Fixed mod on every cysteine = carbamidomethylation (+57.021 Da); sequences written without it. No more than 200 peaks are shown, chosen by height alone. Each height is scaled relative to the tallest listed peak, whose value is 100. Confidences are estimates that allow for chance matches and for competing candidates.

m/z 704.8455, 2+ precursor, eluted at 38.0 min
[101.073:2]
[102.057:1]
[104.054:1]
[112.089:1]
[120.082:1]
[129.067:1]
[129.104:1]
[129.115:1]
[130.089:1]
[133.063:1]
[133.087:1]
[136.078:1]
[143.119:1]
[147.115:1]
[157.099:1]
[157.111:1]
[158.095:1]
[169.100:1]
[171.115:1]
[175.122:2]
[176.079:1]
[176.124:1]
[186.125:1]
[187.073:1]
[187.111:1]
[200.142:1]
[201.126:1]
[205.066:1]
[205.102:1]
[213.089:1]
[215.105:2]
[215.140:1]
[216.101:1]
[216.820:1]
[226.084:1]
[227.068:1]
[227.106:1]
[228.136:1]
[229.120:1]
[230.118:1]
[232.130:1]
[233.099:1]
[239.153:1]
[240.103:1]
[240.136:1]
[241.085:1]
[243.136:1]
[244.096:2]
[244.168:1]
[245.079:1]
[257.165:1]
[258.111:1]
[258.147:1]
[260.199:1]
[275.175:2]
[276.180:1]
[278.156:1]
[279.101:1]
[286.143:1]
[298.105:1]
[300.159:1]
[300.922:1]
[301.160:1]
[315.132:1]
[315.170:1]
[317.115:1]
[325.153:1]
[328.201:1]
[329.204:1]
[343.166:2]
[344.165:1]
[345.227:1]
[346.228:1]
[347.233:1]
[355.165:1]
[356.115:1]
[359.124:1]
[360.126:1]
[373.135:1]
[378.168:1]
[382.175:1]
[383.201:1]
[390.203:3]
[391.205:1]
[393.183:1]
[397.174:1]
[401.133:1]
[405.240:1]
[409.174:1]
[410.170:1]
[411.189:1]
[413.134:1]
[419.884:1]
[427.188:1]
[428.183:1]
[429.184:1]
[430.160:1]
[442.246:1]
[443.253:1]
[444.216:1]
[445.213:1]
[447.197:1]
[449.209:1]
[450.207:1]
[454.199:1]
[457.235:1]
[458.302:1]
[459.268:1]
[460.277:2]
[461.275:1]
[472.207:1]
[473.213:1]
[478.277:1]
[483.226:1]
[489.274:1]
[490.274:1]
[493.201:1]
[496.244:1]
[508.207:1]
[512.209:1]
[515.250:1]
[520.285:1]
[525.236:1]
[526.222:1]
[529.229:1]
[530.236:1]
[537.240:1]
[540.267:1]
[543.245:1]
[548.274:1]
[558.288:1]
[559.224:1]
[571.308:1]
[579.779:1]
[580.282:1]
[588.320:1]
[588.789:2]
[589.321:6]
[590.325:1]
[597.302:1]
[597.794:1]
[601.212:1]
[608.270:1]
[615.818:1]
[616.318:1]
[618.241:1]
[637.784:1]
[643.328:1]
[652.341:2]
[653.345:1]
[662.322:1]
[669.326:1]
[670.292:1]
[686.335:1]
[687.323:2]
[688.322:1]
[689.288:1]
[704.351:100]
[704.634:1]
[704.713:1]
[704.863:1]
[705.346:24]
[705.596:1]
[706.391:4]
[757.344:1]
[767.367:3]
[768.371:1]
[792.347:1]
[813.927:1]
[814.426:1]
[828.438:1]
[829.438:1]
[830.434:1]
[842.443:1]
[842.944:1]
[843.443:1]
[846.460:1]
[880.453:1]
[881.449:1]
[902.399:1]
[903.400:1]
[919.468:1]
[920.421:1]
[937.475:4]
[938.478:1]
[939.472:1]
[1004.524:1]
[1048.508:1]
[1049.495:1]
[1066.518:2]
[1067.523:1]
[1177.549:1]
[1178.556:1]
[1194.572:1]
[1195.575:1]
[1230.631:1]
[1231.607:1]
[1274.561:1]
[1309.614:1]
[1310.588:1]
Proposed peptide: VDQEGLDYVDQK
Match confidence: 0.99
Runners-up: nothing close
Mods: none
Calculated mass: 1407.6518 Da
Error: +17.5 ppm
Explained intensity: 22%
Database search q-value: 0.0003
Protein: Holliday junction branch migration complex subunit RuvB (ruvB, A0A2R8A1F0)
Protein's organism: Carnobacterium divergens
Neutral mass: 1407.676 Da
Peak annotations: 101.073: imm(Q); 102.057: imm(E); 129.104: y1-H2O; 130.089: y1-NH3; 136.078: imm(Y); 143.119: GL-CO internal; 147.115: y1; 171.115: GL internal; 187.073: EG internal; 187.111: a2; 201.126: LD-CO internal; 215.105: b2; 216.101: DQ-CO internal; 229.120: LD internal; 230.118: QE-CO internal; 240.103: QE-H2O internal; 244.096: DQ internal; 257.165: y2-H2O; 258.111: QE internal; 258.147: y2-NH3; 275.175: y2; 276.180: y2 isotope; 279.101: DY internal; 286.143: GLD internal; 300.159: EGL internal; 315.132: QEG internal; 315.170: a3; 325.153: b3-H2O; 343.166: b3; 378.168: DYV internal; 390.203: y3; 391.205: y3 isotope; 430.160: DQEG internal; 444.216: a4; 449.209: GLDY internal; 454.199: b4-H2O; 472.207: b4; 489.274: y4; 490.274: y4 isotope; 493.201: DYVD internal; 512.209: b5-NH3; 529.229: b5; 588.789: y10-H2O++; 597.794: y10++; 652.341: y5; 653.345: y5 isotope; 757.344: b7; 767.367: y6; 768.371: y6 isotope; 880.453: y7; 881.449: y7 isotope; 902.399: b8-H2O; 903.400: b8-H2O isotope; 919.468: y8-H2O; 920.421: b8; 937.475: y8; 938.478: y8 isotope; 1048.508: y9-H2O; 1049.495: y9-NH3; 1066.518: y9; 1067.523: y9 isotope; 1177.549: y10-NH3; 1178.556: y10-NH3 isotope; 1194.572: y10; 1195.575: y10 isotope; 1309.614: y11

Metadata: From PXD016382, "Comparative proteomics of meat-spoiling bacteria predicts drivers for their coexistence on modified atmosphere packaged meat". Sample conditions: material: bacterial cells; medium: meat simulation medium; time: exponential growth phase. Digest: trypsin. Instrument = Q Exactive HF-X; fragmentation = HCD.